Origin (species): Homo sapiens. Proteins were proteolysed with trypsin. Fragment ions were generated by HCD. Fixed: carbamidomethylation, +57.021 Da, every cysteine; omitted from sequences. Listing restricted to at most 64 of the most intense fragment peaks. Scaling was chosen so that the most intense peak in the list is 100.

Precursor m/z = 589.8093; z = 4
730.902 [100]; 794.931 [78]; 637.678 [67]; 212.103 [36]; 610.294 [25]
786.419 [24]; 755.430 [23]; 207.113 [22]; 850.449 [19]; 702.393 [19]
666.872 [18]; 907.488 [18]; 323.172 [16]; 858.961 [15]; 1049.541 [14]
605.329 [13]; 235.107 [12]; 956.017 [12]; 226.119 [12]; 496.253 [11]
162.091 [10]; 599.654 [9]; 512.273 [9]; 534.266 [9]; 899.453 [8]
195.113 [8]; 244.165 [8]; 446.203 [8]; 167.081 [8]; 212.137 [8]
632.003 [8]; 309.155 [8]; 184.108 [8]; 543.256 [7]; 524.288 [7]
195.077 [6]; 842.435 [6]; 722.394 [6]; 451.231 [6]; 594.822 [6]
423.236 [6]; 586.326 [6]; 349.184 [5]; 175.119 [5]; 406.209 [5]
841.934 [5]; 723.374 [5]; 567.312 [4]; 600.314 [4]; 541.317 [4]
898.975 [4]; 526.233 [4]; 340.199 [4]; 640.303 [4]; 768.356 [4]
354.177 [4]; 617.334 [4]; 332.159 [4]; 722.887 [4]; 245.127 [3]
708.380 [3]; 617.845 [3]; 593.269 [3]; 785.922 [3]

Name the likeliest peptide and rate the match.
FSPNPPQQGAVR[Dimethyl]PQTLNFSSR
Match confidence: 0.90

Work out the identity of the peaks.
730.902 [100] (y13²⁺); 794.931 [78] (y14²⁺); 637.678 [67] (y17³⁺); 212.103 [36] (internal-PN); 610.294 [25] (y5)
786.419 [24] (y14-NH3²⁺); 755.430 [23] (none); 207.113 [22] (a2); 850.449 [19] (y15-NH3²⁺); 702.393 [19] (y12²⁺)
666.872 [18] (y11²⁺); 907.488 [18] (y16²⁺); 323.172 [16] (internal-PPQ); 858.961 [15] (y15²⁺); 1049.541 [14] (y9)
605.329 [13] (y16³⁺); 235.107 [12] (b2); 956.017 [12] (y17²⁺); 226.119 [12] (internal-PQ); 496.253 [11] (y4)
162.091 [10] (none); 599.654 [9] (none); 512.273 [9] (none); 534.266 [9] (internal-PNPPQ); 899.453 [8] (none)
195.113 [8] (internal-PP); 244.165 [8] (none); 446.203 [8] (b4); 167.081 [8] (none); 212.137 [8] (none)
632.003 [8] (none); 309.155 [8] (internal-PNP); 184.108 [8] (internal-PN-CO); 543.256 [7] (b5); 524.288 [7] (none)
195.077 [6] (none); 842.435 [6] (none); 722.394 [6] (y13-NH3²⁺); 451.231 [6] (internal-PPQQ); 594.822 [6] (none)
423.236 [6] (none); 586.326 [6] (none); 349.184 [5] (y3); 175.119 [5] (y1); 406.209 [5] (internal-PNPP)
841.934 [5] (none); 723.374 [5] (y6); 567.312 [4] (none); 600.314 [4] (none); 541.317 [4] (none)
898.975 [4] (y16-NH3²⁺); 526.233 [4] (b5-NH3); 340.199 [4] (none); 640.303 [4] (b6); 768.356 [4] (b7)
354.177 [4] (internal-PQQ); 617.334 [4] (y10²⁺); 332.159 [4] (b3); 722.887 [4] (none); 245.127 [3] (y2-NH3)
708.380 [3] (none); 617.845 [3] (none); 593.269 [3] (y5-NH3); 785.922 [3] (y14-H2O²⁺)

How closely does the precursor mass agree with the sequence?
Compared with the calculated m/z (589.8094), the error amounts to -0.1 ppm.

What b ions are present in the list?
b2, b3, b4, b5, b6 and b7.